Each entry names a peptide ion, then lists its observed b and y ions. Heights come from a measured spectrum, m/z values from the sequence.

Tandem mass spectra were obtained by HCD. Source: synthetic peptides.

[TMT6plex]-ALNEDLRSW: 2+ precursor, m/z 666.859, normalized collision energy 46
	205.097   31.0 = y1
	292.129   31.0 = y2
	301.207   99.0 = b1
	414.291   51.0 = b2
	448.230   12.0 = y3
	521.298   2.0 = b7(2+)
	528.334   59.0 = b3
	561.314   93.0 = y4
	657.377   29.0 = b4
	676.341   6.0 = y5
	772.404   100.0 = b5
	805.384   2.0 = y6
	885.488   6.0 = b6
	919.427   2.0 = y7
	1032.511   3.0 = y8

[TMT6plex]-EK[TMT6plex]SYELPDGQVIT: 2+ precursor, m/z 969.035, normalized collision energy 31
	233.150   3.0 = y2
	359.213   2.0 = b1
	604.850   21.0 = b6(2+)
	653.376   3.0 = b7(2+)
	710.890   38.0 = b8(2+)
	716.471   1.0 = b2
	729.378   5.0 = y7
	739.401   9.0 = b9(2+)
	789.932   13.0 = y12(2+)
	803.430   100.0 = b10(2+)
	842.462   1.0 = y8
	852.964   70.0 = b11(2+)
	909.506   20.0 = b12(2+)
	966.566   2.0 = b4
	1095.609   13.0 = b5
	1208.693   18.0 = b6
	1420.772   1.0 = b8
	1605.852   1.0 = b10

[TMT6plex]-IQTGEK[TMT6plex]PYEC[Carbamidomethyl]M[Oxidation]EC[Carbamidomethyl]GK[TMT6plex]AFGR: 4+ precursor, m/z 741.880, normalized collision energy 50
	175.119   60.0 = y1
	232.140   20.0 = y2
	343.254   100.0 = b1
	379.209   18.0 = y3
	404.256   2.0 = y5(2+)
	432.766   8.0 = y6(2+)
	450.246   26.0 = y4
	471.313   70.0 = b2
	512.782   7.0 = y7(2+)
	558.345   39.0 = b6(2+)
	572.361   26.0 = b3
	577.303   5.0 = y8(2+)
	629.382   31.0 = b4
	688.403   6.0 = b8(2+)
	752.924   9.0 = b9(2+)
	758.425   57.0 = b5
	807.504   3.0 = y5
	864.525   11.0 = y6
	1024.556   13.0 = y7
	1079.505   4.0 = b14(2+)
	1153.599   6.0 = y8
	1311.629   4.0 = y18(2+)

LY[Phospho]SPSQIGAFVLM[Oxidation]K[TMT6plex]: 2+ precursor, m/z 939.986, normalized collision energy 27
	357.121   15.0 = b2
	376.276   41.0 = y1
	444.153   41.0 = b3
	523.311   16.0 = y2
	628.238   11.0 = b5
	636.395   33.0 = y3
	718.413   44.0 = y11(2+)
	735.464   22.0 = y4
	756.296   26.0 = b6
	761.929   29.0 = y12(2+)
	869.380   29.0 = b7
	882.532   27.0 = y5
	926.402   6.0 = b8
	953.569   16.0 = y6
	1010.591   100.0 = y7
	1123.675   26.0 = y8
	1435.818   6.0 = y11